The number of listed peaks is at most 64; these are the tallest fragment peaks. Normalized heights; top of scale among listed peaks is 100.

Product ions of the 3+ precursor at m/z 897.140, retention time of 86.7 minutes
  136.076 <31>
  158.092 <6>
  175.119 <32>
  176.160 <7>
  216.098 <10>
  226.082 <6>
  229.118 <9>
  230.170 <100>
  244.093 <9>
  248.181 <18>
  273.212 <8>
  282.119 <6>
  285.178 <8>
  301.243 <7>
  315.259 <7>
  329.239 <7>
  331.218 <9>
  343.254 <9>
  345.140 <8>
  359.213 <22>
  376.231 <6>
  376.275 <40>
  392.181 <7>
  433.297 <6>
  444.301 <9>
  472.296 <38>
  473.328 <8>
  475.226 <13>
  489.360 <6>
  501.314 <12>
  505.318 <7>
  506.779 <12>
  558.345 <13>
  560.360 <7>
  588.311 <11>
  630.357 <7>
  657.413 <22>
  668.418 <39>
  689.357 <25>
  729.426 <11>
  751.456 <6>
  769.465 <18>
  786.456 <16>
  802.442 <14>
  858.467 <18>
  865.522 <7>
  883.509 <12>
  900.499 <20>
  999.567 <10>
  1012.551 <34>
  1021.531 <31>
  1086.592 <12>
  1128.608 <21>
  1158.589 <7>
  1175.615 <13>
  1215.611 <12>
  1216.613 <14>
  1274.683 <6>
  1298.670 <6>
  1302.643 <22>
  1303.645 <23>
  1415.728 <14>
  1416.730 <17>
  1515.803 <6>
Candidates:
1. [+229.1629]-ELPVTNEYVLSGHYEVEVAGVR (0.99)
Elemental formula: C118[13C]4H190N29[15N]O38 | Calculated mass: 2688.3962 Da | Explained intensity: 63% | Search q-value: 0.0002 | Stretches of unproven order: P3-V4, V18-V21
Annotation: [(136.076, "imm. Y"), (158.092, "y(1)-NH3"), (175.119, "y(1)"), (216.098, "internal TN"), (226.082, "internal NE-H2O"), (229.118, "internal EV"), (230.170, "intact tag"), (244.093, "internal NE"), (282.119, "internal SGH"), (331.218, "a(1)"), (345.140, "internal TNE"), (359.213, "b(1)"), (392.181, "internal EYV"), (444.301, "a(2)"), (472.296, "b(2)"), (501.314, "y(5)"), (630.357, "y(6)"), (668.418, "b(4)"), (729.426, "y(7)"), (751.456, "b(5)-H2O"), (769.465, "b(5)"), (858.467, "y(8)"), (883.509, "b(6)"), (1012.551, "b(7)"), (1021.531, "y(9)"), (1158.589, "y(10)"), (1175.615, "b(8)"), (1215.611, "y(11)"), (1216.613, "y(11) M+1"), (1274.683, "b(9)"), (1302.643, "y(12)"), (1303.645, "y(12) M+1"), (1415.728, "y(13)"), (1416.730, "y(13) M+1")]

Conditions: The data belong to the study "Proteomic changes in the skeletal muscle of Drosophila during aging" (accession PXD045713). Organism(s): Drosophila melanogaster. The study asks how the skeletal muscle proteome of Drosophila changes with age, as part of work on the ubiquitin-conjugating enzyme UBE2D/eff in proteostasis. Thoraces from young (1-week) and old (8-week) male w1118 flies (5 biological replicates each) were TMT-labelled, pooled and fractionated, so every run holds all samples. Conditions of this sample: run type: fraction series; strain: w1118; material: thorax (skeletal muscle), male; mixed conditions: age 1 week and 8 weeks; fraction: 11. Peptides were produced with trypsin as the protease. How were the spectra acquired? On Orbitrap Fusion, using HCD.